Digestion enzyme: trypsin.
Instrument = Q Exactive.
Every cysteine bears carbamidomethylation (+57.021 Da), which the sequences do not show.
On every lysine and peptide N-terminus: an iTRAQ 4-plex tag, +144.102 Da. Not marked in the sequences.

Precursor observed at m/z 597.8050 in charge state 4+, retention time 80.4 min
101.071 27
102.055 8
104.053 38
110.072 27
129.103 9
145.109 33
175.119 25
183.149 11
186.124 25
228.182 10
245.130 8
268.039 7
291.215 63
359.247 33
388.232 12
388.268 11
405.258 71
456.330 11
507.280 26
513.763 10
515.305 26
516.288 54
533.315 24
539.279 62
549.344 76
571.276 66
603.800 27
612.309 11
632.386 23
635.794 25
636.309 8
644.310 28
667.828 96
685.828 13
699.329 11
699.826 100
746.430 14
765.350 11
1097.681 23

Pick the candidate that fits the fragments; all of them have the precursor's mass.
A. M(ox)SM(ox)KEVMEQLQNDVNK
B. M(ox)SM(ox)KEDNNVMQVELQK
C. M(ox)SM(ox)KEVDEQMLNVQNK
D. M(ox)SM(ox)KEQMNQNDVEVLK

M(ox)SM(ox)KEVDEQMLNVQNK, listed as C. The counts of b and y ions that match are 3 for A, 2 for B, 10 for C and 1 for D.

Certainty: 99%
Ions assigned: 101.07 imm Q, 102.06 imm E, 104.05 imm M, 145.11 intact tag, 245.13 int(ML), 291.22 y1, 388.23 y2-NH3, 405.26 y2, 513.76 b6^2, 515.31 y3-H2O, 516.29 y3-NH3, 533.32 y3, 571.28 b7^2, 632.39 y4, 635.79 b8^2, 699.83 b9^2, 746.43 y5, 765.35 b10^2